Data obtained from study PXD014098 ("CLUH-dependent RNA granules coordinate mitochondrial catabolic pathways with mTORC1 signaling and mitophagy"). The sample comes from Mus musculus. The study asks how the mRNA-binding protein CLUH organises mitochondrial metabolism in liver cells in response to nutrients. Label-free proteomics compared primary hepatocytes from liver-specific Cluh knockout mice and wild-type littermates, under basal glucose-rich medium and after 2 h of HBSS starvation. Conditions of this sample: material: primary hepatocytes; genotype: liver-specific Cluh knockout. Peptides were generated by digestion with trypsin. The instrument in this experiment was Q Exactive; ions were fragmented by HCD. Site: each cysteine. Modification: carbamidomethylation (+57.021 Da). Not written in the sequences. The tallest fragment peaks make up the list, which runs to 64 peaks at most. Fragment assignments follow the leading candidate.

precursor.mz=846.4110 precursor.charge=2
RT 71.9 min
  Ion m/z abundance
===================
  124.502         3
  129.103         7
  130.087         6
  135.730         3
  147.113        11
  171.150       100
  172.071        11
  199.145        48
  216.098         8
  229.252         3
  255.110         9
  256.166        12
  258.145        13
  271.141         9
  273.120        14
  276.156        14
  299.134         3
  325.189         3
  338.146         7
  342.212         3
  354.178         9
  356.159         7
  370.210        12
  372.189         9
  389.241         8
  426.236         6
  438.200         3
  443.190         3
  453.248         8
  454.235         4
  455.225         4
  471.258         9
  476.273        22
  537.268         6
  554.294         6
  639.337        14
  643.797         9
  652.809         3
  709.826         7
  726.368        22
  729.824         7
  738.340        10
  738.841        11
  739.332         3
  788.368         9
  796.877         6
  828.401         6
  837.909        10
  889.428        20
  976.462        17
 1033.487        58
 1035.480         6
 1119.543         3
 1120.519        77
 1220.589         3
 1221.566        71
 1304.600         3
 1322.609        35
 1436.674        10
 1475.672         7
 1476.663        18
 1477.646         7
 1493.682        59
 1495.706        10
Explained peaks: 147.113 -> y1 +K; 276.156 -> y2 +Q(+0.98); 389.241 -> y3 +I; 476.273 -> y4 +S; 639.337 -> y5 +Y; 726.368 -> y6 +S; 889.428 -> y7 +Y; 976.462 -> y8 +S; 1033.487 -> y9 +G; 1120.519 -> y10 +S; 1221.566 -> y11 +T; 1322.609 -> y12 +T; 1493.682 -> y14 +GN; 796.877 -> y15++ +V; 199.145 -> b2 +VV; 256.166 -> b3 +G; 370.210 -> b4 +N; 471.258 -> b5 +T; 129.103 -> y1-H2O; 130.087 -> y1-NH3; 258.145 -> y2-H2O; 1304.600 -> y12-H2O; 652.809 -> y12-H2O++; 709.826 -> y13-H2O++; 1475.672 -> y14-H2O; 1476.663 -> y14-NH3; 738.340 -> y14-H2O++; 788.368 -> y15-NH3++; 453.248 -> b5-H2O; 454.235 -> b5-NH3; 554.294 -> b6-H2O; 1035.480 -> b11-H2O; 171.150 -> a2; 342.212 -> a4; 172.071 -> internal GN; 216.098 -> internal NT; 255.110 -> internal GNT-H2O; 271.141 -> internal VGN; 273.120 -> internal GNT; 372.189 -> internal VGNT; 738.841 -> y14-H2O++ isotope
ID: VVGNTTSGSYSYSIQ(+0.98)K
Confidence: 99%
PTMs: deamidation on Q15
Molecular formula: C73H114N18O28
Calculated monoisotopic mass: 1690.8050 Da
Mass error: +1.4 ppm
Backbone bonds with an ion: 15 of 15
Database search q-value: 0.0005
Protein match: Dimethylglycine dehydrogenase, mitochondrial (Dmgdh, Q9DBT9)
Location: 789-804
Taxon: Mus musculus
Order not fixed by the main ion series: none